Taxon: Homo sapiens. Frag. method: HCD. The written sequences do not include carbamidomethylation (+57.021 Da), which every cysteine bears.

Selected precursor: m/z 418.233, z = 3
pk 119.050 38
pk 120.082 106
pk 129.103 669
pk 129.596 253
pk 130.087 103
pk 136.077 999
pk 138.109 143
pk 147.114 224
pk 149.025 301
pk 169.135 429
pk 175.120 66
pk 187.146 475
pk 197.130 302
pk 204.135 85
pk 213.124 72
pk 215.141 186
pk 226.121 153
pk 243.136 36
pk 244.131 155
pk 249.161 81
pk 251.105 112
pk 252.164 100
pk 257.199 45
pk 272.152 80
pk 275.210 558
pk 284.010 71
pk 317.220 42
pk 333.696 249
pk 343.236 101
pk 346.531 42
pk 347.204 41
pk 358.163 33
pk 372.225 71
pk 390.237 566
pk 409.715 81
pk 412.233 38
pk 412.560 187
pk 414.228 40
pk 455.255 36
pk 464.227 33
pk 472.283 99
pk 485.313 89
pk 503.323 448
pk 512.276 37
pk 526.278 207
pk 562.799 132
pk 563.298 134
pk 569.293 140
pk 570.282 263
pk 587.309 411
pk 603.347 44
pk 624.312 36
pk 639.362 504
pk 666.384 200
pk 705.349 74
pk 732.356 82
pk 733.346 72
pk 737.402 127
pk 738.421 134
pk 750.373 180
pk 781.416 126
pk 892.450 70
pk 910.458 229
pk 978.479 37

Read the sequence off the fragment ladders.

In neutral form, the 3+ precursor at m/z 418.233 has a mass of 1251.677 Da.

y series, C-terminal end first, starting from the mass of water plus a proton (19.018):
y1 147.114: +128.096 = K
y2 275.210: +128.096 = K
y3 390.237: +115.027 = D
y4 503.323: +113.086 = L/I
y5 666.384: +163.061 = Y
y6 781.416: +115.032 = D
y7 910.458: +129.042 = E
Interval from the last y ion to the full peptide (MH+): 342.23 = a gap, left open

The b ions, taken from the N-terminus, build up from a proton (1.007):
b ion 343.236: +342.229 = a gap, left open
b ion 472.283: +129.047 = E
b ion 587.309: +115.026 = D
b ion 750.373: +163.064 = Y
b ion 978.479: +228.106 = a gap that fits D + L/I, or E + V, or M + P (order open)
Last b ion to MH+ minus water: 256.19 = maybe K + K

Result: (342.229 Da)EDYLDKK, incomplete where a mass is shown. Leu and Ile weigh the same, so both are written L.

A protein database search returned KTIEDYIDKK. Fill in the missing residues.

KTI accounts for the 342.229 gap (calc. 342.227).
Total: 1251.671 Da calculated, 1251.677 Da from the precursor.

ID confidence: high, 99%
Fragment annotation: y1-H2O = 129.103, y2-NH3(2+) = 129.596, y1-NH3 = 130.087, Y immonium = 136.077, y2(2+) = 138.109, y1 = 147.114, int TI-CO = 187.146, int TI-H2O = 197.130, b2-NH3 = 213.124, int TI = 215.141, int IE = 243.136, int DK = 244.131, y4(2+) = 252.164, y2-H2O = 257.199, y2 = 275.210, y5(2+) = 333.696, b3 = 343.236, int IED = 358.163, y3-H2O = 372.225, y3 = 390.237, precursor-H2O(3+) = 412.233, precursor-NH3(3+) = 412.560, b4-NH3 = 455.255, b4 = 472.283, y4-H2O = 485.313, y4 = 503.323, y8(2+) = 512.276, y9(2+) = 562.799, y9(2+) M+1 = 563.298, b5-H2O = 569.293, b5-NH3 = 570.282, b5 = 587.309, y5 = 666.384, b6-H2O = 732.356, b6-NH3 = 733.346, b6 = 750.373, y6 = 781.416, y7-H2O = 892.450, y7 = 910.458, b8 = 978.479